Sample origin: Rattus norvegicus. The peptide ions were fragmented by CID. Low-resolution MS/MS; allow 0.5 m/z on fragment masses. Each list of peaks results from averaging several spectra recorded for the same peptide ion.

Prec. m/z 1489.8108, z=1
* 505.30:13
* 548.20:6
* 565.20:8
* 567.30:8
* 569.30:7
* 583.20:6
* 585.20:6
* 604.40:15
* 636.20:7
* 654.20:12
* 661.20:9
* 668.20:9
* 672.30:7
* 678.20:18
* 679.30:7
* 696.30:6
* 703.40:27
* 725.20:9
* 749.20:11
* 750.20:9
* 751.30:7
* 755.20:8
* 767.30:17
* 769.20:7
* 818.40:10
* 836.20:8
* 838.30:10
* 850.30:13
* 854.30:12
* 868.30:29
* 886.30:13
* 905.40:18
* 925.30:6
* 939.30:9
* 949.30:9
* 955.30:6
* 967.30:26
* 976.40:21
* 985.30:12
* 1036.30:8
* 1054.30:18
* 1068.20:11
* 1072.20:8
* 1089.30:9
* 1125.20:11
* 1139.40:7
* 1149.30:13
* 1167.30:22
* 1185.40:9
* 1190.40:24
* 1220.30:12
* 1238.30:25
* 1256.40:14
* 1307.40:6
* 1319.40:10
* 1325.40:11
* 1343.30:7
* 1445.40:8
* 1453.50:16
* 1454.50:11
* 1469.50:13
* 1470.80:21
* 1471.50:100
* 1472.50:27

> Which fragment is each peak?
y5 (505.30), y6 (604.40), b7-H2O (654.20), b7 (672.30), y7 (703.40), b8-H2O (769.20), y8 (818.40), b9-H2O (868.30), b9 (886.30), y9 (905.40), b10-H2O (967.30), y10 (976.40), b10 (985.30), b11-H2O (1054.30), b12 (1185.40), b13 (1256.40), p-H2O (1471.50)

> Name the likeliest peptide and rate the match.
GLETIASDVVSLASK, firm, 99%

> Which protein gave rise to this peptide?
Dihydrolipoyllysine-residue acetyltransferase component of pyruvate dehydrogenase complex, mitochondrial (Dlat, P08461), residues 518 to 532.

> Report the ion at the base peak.
mz=1471.50; ion=p-H2O; description=the whole peptide after loss of water

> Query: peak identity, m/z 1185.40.
m/z 1185.40: b12, the first 12 residues (GLETIASDVVSL), charge 1+.